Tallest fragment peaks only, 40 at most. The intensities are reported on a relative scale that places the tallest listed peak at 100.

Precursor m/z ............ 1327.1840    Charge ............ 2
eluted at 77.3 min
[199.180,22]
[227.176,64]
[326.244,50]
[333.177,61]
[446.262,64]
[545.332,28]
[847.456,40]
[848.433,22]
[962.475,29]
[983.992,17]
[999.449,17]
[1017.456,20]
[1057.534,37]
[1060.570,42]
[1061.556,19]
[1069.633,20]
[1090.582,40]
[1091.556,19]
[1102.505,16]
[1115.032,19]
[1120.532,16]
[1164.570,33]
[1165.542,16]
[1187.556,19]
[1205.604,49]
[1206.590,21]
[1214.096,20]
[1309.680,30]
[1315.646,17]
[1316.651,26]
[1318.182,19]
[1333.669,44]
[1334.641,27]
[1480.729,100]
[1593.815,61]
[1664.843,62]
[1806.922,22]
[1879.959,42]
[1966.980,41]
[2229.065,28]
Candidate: LLVVDFSSQALFQDKN(deam)SSQVLGEK
Confidence: 0.98
Other candidates: n/a
Molecular formula: C118H189N29O40
Intensity explained: 80%
Source protein: Adhesion G-protein coupled receptor G1 (Adgrg1, A0A9J7FJA0)
Observed mass: 2652.353 Da
Fragment annotation: 333.177 is y3, 446.262 is y4, 545.332 is y5, 847.456 is y8, 962.475 is y9, 1090.582 is y10, 1205.604 is y11, 1333.669 is y12, 1480.729 is y13, 1593.815 is y14, 1664.843 is y15, 1879.959 is y17, 1966.980 is y18, 983.992 is y18 2+, 1057.534 is y19 2+, 2229.065 is y20, 1115.032 is y20 2+, 1164.570 is y21 2+, 1214.096 is y22 2+, 227.176 is b2, 326.244 is b3, 1060.570 is b10, 1806.922 is b16, 1315.646 is y12-H2O, 1316.651 is y12-NH3, 199.180 is a2, 1318.182 is prec-H2O 2+

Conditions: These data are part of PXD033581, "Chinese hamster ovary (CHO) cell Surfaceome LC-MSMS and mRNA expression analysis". This sample is of Cricetulus griseus origin. Sample details: strain: CHO cells; material: cells; extract: cell surface capture N-glycopeptides (biotin hydrazide, streptavidin, PNGaseF release). Digestion: trypsin. Recorded on Q Exactive HF-X.